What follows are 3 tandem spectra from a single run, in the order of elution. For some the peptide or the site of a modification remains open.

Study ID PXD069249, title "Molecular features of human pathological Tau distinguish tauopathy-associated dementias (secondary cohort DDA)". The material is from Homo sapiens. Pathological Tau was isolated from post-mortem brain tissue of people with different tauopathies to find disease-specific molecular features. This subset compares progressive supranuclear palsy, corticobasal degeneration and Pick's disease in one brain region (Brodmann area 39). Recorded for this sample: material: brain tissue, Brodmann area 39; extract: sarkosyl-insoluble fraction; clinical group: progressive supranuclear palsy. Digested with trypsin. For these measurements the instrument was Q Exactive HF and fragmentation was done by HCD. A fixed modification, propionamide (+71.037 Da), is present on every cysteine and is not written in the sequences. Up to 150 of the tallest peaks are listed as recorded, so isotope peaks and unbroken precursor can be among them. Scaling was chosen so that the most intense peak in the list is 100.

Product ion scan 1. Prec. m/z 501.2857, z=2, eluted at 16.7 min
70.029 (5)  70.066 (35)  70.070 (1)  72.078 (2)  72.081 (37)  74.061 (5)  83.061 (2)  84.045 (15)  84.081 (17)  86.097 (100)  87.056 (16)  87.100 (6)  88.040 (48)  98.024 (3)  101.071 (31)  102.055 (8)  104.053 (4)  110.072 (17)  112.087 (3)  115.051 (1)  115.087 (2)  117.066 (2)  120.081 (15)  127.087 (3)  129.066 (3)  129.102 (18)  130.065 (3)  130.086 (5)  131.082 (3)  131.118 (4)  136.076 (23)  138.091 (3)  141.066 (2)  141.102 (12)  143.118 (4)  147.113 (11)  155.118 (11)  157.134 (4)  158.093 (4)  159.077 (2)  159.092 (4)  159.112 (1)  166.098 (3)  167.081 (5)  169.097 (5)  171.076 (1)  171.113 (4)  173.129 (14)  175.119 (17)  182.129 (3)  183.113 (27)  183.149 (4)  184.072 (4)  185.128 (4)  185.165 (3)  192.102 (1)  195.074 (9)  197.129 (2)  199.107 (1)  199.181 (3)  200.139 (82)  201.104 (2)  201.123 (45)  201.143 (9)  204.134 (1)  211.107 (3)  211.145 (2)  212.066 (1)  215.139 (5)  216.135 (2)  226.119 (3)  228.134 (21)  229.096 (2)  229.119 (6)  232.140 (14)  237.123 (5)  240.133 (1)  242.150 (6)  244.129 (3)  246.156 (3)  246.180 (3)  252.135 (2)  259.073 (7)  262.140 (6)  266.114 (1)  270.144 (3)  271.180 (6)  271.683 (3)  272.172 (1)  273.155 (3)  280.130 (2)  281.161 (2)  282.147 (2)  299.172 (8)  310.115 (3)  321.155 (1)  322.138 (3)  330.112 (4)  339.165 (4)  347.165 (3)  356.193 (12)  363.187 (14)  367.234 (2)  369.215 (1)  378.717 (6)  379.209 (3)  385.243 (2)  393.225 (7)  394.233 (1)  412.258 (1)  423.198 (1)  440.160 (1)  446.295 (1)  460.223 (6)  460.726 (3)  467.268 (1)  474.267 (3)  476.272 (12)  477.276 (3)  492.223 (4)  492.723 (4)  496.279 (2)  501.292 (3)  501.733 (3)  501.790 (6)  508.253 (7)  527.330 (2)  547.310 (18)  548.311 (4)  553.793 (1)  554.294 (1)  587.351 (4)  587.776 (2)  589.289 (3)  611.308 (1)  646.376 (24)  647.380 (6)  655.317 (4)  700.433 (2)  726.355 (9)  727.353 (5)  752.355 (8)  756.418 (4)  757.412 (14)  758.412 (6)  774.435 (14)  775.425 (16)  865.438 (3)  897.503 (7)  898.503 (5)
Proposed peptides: {"NLQVALTS[+27.9949]K": 0.90}
Peak assignments: 72.08 [imm(V)], 74.06 [imm(T)], 84.05 [imm(Q-17)], 84.08 [imm(K-17)], 86.10 [imm(L/I)], 87.06 [a1], 87.10 [imm(L/I) isotope], 101.07 [imm(Q)], 129.10 [y1-18], 130.09 [y1-17], 147.11 [y1], 200.14 [a2], 201.14 [a2 isotope], 211.11 [b2-17], 228.13 [b2], 244.13 [y2-18], 262.14 [y2], 299.17 [int QVA], 339.17 [b3-17], 356.19 [b3], 363.19 [y3], 378.72 [y7-18^2], 379.21 [y7-17^2], 385.24 [int VALT], 412.26 [int LQVA], 476.27 [y4], 477.28 [y4 isotope], 547.31 [y5], 548.31 [y5 isotope], 646.38 [y6], 647.38 [y6 isotope], 756.42 [y7-18], 757.41 [y7-17], 758.41 [y7-17 isotope], 774.44 [y7]

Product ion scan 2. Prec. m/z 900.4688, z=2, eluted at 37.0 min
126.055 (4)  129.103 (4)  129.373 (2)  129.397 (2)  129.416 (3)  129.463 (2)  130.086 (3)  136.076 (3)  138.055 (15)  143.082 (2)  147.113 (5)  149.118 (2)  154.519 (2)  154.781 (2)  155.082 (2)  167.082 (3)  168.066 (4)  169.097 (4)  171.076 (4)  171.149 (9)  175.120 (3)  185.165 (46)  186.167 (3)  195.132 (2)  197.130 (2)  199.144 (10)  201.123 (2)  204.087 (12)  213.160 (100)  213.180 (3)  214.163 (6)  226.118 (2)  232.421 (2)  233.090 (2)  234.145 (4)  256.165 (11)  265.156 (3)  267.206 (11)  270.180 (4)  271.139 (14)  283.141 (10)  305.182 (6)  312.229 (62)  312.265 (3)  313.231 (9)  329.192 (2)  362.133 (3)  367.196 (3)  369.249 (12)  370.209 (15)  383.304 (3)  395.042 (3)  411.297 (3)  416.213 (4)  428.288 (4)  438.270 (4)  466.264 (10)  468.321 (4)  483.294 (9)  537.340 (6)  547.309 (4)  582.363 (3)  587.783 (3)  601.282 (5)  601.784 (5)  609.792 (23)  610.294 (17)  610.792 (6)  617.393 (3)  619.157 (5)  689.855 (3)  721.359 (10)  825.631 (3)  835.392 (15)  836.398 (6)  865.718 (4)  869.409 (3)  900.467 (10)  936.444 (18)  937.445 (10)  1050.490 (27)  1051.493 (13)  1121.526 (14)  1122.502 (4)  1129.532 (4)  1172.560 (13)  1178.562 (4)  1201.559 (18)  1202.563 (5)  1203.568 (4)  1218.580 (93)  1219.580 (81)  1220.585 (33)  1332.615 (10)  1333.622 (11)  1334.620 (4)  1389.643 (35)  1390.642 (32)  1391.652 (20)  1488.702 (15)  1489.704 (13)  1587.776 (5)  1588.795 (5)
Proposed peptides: {"VIVVGNPANTNCLT[+27.9949]ASK": 0.90}
Peak assignments: 129.10 [y1-18], 130.09 [y1-17], 147.11 [y1], 169.10 [int PA], 171.15 [int VV-28], 185.17 [a2], 186.17 [a2 isotope], 199.14 [int VV], 213.16 [b2], 214.16 [b2 isotope], 234.15 [y2], 256.17 [int VVG], 271.14 [int VGN], 283.14 [int NPA], 305.18 [y3], 312.23 [b3], 313.23 [b3 isotope], 369.25 [int IVVG], 370.21 [int VVGN], 383.30 [a4], 411.30 [b4], 416.21 [y4-18], 468.32 [b5], 547.31 [y5], 582.36 [b6], 601.28 [y11-17^2], 601.78 [y11-17^2 isotope], 609.79 [y11^2], 610.29 [y11^2 isotope], 610.79 [y11^2 2nd isotope], 721.36 [y6], 835.39 [y7], 836.40 [y7 isotope], 900.47 [precursor^2], 936.44 [y8], 937.45 [y8 isotope], 1050.49 [y9], 1051.49 [y9 isotope], 1121.53 [y10], 1201.56 [y11-17], 1202.56 [y11-17 isotope], 1203.57 [y11-17 2nd isotope], 1218.58 [y11], 1219.58 [y11 isotope], 1220.59 [y11 2nd isotope], 1332.62 [y12], 1333.62 [y12 isotope], 1334.62 [y12 2nd isotope], 1389.64 [y13], 1390.64 [y13 isotope], 1391.65 [y13 2nd isotope], 1488.70 [y14], 1489.70 [y14 isotope], 1587.78 [y15]

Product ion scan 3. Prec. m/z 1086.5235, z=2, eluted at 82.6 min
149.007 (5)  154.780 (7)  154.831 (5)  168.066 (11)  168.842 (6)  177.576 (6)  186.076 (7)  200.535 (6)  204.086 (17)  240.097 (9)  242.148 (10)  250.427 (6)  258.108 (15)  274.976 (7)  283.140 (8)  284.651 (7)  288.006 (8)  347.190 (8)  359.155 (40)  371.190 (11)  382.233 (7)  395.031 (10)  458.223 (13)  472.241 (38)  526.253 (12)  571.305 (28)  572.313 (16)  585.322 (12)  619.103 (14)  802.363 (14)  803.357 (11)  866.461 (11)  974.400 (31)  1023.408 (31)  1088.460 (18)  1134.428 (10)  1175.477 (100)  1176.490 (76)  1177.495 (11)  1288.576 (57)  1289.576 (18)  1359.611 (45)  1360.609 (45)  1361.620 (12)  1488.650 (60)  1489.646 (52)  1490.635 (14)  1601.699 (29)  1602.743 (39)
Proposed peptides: {"VTEQLIEAISNGDFES[+27.9949]YTK": 0.60, "VTEQLIEAISNGDFESYT[+27.9949]K": 0.25}
Positional isomers that this scan does not fully resolve.
Peak assignments (top candidate): 240.10 [int EQ-18], 242.15 [int QL], 258.11 [int EQ], 359.16 [int TEQ], 371.19 [int EQL], 458.22 [b4], 472.24 [int TEQL], 526.25 [y4], 571.31 [b5], 572.31 [b5 isotope], 802.36 [y6], 866.46 [b8-18], 974.40 [y8], 1088.46 [y9], 1175.48 [y10], 1176.49 [y10 isotope], 1177.50 [y10 2nd isotope], 1288.58 [y11], 1289.58 [y11 isotope], 1359.61 [y12], 1360.61 [y12 isotope], 1361.62 [y12 2nd isotope], 1488.65 [y13], 1489.65 [y13 isotope]